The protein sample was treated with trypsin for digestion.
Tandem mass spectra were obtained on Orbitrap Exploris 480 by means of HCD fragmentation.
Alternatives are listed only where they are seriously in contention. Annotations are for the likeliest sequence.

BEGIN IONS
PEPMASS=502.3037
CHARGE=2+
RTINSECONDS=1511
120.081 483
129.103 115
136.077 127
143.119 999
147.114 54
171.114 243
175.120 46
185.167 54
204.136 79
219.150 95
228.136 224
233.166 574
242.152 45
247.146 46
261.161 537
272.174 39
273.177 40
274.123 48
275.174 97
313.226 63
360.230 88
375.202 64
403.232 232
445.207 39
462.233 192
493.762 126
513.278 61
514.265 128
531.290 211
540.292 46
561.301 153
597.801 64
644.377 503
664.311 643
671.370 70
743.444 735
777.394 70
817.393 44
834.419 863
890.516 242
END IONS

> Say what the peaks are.
120.081 Imm-F, 129.103 y1-H2O, 147.114 y1, 204.136 y2, 219.150 internal FV-CO, 233.166 a2, 242.152 internal LQ, 247.146 internal FV, 261.161 b2, 275.174 y3, 360.230 b3, 403.232 y5, 514.265 y6-NH3, 531.290 y6, 644.377 y7, 743.444 y8, 890.516 y9

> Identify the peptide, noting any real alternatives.
IFVLQGAAGK (high)

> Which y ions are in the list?
y1, y2, y3, y5, y6, y7, y8 and y9.